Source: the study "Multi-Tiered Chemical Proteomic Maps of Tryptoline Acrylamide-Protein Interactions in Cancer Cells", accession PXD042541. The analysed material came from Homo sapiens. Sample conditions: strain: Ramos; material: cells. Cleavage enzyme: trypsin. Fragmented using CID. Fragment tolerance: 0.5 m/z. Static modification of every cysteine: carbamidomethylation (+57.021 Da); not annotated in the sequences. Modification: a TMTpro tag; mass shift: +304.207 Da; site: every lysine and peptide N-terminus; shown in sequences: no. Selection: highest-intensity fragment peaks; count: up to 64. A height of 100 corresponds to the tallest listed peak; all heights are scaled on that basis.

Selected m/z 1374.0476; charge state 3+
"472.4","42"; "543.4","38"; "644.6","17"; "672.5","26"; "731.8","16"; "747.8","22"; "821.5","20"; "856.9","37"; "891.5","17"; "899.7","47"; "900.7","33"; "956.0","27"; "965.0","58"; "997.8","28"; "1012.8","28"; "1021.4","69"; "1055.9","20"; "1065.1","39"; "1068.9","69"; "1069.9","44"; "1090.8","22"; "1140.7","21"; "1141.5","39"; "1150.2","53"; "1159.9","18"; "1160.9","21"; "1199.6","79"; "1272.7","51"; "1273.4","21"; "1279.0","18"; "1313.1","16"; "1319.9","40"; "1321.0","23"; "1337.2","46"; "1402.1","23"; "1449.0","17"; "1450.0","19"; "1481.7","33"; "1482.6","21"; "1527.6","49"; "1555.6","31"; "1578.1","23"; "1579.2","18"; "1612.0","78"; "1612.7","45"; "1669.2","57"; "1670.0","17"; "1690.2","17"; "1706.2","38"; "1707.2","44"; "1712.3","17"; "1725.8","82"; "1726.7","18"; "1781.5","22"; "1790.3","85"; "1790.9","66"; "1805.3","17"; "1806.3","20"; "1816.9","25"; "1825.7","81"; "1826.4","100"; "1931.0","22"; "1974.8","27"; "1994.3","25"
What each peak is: 472.4 -> y4; 543.4 -> y5; 644.6 -> b3; 672.5 -> y6; 731.8 -> b4; 747.8 -> b12^2; 821.5 -> b13^2; 856.9 -> b14^2; 899.7 -> y8; 900.7 -> y8 13C; 965.0 -> b16^2; 997.8 -> b6; 1012.8 -> y9; 1021.4 -> b17^2; 1055.9 -> b18-H2O^2; 1065.1 -> b18^2; 1068.9 -> b7; 1069.9 -> b7 13C; 1159.9 -> y10; 1199.6 -> b21-H2O^2; 1272.7 -> b22^2; 1279.0 -> b9; 1319.9 -> y11; 1321.0 -> y11 13C; 1449.0 -> y12; 1450.0 -> y12 13C; 1481.7 -> b25^2; 1578.1 -> y13; 1579.2 -> y13 13C; 1706.2 -> y14; 1707.2 -> y14 13C; 1712.3 -> b14; 1805.3 -> y15; 1806.3 -> y15 13C
Assignment: LLISHEAPLTGGFASEISSTVQEECFLNLEAPISR
ID confidence: secure
Molecular formula: C176[13C]7H292N44[15N]2O59S
Mass error: +1.2 ppm
Matched intensity: 49%
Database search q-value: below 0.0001
Protein: 2-oxoisovalerate dehydrogenase subunit beta, mitochondrial (BCKDHB, P21953)
Residues: 325-359
Order not shown by the fragments: L1-I3, H5-E6, P8-L9, T10-G12, S15-E16, S19-T20, N28-L29, P32-R35